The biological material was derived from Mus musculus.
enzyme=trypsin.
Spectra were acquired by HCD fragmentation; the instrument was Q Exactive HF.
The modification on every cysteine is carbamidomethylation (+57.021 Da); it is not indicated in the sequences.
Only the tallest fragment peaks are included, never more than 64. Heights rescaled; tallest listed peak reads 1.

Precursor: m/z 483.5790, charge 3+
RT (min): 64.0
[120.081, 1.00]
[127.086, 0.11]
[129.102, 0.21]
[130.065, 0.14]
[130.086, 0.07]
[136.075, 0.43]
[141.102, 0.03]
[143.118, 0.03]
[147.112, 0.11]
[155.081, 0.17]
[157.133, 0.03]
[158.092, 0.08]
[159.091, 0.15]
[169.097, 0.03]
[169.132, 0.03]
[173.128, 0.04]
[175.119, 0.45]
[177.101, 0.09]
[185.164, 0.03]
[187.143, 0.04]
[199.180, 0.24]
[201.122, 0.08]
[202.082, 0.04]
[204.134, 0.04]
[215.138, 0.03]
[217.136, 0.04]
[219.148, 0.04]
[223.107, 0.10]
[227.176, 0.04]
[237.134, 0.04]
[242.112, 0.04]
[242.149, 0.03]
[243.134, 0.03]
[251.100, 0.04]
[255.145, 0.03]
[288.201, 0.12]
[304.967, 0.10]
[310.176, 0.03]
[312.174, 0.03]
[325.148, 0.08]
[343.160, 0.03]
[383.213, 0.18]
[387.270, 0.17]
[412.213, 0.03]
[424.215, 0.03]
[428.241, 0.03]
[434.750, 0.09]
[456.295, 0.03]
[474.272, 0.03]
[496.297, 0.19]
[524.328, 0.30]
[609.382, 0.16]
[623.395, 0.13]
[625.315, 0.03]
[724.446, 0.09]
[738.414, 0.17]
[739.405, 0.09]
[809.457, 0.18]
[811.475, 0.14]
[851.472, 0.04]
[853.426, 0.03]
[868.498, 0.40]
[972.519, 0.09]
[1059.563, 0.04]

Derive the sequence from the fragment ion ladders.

The precursor has m/z 483.5790 and charge 3+, which gives a neutral mass of 1447.715 Da.

Start at 19.018 (water plus a proton) and follow the y series from the C-terminus:
y1 175.119: +156.101 = R
y2 312.174: +137.055 = H
y3 383.213: +71.039 = A
y4 496.297: +113.084 = L/I
y5 609.382: +113.085 = L/I
y6 738.414: +129.032 = E
y7 809.457: +71.043 = A
y8 972.519: +163.062 = Y
y9 1059.563: +87.044 = S
What is left from the last y ion to MH+: 389.16 = an open gap

From these steps alone: (389.16 Da)SYAELLAHR. L is written for L/I.

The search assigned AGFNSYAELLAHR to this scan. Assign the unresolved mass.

AGFN weighs 389.170, for the gap of 389.16.
Calculated mass 1447.721 Da; observed 1447.715 Da.

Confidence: 99%
What each peak is: imm. F 120.08, imm. Y 136.08, y1-NH3 158.09, y1 175.12, internal-LL-CO 199.18, internal-NS 202.08, internal-EL-CO 215.14, internal-SY-CO 223.11, internal-LL 227.18, internal-EL 243.13, internal-SY 251.10, y2 312.17, y3 383.21, y4 496.30, y5 609.38, y6 738.41, y7 809.46, y8 972.52, y9 1059.56